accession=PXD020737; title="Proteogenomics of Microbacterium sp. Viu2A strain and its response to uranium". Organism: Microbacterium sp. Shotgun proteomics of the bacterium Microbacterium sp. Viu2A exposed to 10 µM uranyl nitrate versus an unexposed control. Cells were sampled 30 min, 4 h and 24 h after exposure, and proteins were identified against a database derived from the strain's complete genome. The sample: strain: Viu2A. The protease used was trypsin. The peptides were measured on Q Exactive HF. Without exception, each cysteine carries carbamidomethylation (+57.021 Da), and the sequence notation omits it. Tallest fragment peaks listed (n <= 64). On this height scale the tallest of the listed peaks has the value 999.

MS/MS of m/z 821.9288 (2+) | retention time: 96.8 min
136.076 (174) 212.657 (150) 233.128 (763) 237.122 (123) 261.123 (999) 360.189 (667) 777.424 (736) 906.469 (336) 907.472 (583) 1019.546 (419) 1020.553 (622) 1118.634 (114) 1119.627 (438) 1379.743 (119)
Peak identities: 136.076 is Y immonium, 237.122 is a2, 360.189 is internal-PYV, 777.424 is y7, 906.469 is y8, 1019.546 is y9, 1118.634 is y10
Interpretation: YTPYVIEPSFGLTR 0.90
Error: +1.7 ppm
Explained intensity: 41%
Bond coverage: 4 of 13
Measured neutral mass: 1641.843 Da
Stretches of unproven order: Y1-Y4, P8-R14